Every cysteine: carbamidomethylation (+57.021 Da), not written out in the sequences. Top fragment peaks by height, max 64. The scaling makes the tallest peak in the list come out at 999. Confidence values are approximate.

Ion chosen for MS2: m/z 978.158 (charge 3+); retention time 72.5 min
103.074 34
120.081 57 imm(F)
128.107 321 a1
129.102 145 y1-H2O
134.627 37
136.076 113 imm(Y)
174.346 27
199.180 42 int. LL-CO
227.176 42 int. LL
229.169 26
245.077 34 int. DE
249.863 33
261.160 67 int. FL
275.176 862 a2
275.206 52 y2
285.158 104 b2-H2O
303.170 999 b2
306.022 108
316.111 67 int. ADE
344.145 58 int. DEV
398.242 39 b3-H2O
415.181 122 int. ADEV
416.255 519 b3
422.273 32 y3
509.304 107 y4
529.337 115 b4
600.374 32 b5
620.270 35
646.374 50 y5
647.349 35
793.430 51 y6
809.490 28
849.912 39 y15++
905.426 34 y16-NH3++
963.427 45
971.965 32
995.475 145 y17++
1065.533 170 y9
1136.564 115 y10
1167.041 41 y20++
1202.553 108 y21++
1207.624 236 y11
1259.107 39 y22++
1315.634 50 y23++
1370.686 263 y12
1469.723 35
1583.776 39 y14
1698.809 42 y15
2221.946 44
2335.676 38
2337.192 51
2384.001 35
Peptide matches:
- [Acetyl]-LFLLADEVYQDNVYAAGSQFHSFKK: fair, 80%

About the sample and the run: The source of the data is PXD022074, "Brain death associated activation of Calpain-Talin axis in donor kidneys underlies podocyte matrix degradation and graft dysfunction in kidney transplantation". Organism: Homo sapiens. The sample: run type: fraction series; material: kidney cortex biopsy, pooled; fraction: gel slice 13. For digestion, trypsin was used. The peptides were measured on Q Exactive HF.